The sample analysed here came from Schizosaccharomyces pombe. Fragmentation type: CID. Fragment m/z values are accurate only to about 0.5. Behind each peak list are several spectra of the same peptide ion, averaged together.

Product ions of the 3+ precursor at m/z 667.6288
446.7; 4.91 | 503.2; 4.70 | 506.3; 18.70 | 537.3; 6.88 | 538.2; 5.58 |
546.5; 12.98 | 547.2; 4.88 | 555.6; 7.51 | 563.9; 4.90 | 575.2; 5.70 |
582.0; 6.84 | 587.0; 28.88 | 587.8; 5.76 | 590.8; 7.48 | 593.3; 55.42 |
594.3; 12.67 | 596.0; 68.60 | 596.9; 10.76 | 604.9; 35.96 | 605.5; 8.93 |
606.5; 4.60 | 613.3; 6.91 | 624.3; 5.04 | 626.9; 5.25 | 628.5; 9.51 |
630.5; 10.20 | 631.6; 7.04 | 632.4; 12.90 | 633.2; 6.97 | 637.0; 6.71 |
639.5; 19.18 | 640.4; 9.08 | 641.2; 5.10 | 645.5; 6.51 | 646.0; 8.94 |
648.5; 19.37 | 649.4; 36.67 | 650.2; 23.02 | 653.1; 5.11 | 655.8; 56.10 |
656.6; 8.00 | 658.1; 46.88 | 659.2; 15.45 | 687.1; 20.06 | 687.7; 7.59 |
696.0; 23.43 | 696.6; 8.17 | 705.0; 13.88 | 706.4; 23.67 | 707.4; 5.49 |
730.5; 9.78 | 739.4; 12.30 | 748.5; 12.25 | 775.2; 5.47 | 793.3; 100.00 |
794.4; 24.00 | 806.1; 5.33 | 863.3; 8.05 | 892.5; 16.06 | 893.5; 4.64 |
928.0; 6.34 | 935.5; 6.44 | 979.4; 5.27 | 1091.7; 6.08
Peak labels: 446.7 = y8^2 | 506.3 = y4 | 546.5 = b9-H2O^2 | 590.8 = y11^2 | 593.3 = y5 | 594.3 = y5 iso1 | 596.0 = b10-H2O^2 | 604.9 = b10^2 | 639.5 = b11-H2O^2 | 648.5 = b11^2 | 696.0 = b12-H2O^2 | 705.0 = b12^2 | 706.4 = y6 | 707.4 = y6 iso1 | 739.4 = b13-H2O^2 | 748.5 = b13^2 | 793.3 = y7 | 806.1 = b14^2 | 863.3 = b15^2 or y15^2 | 892.5 = y8 | 893.5 = y8 iso1 | 928.0 = b16^2
Shortlist:
1. LYHEDYNSSVSISDDEK (99%)
PTMs: none | Chemical formula: C85H125N21O35 | Share of listed intensity explained: 50% | Bond coverage: 8 of 16 | Source protein: F-actin-capping protein subunit alpha (acp1, Q10434) | Location: 42-58 | Taxon: Schizosaccharomyces pombe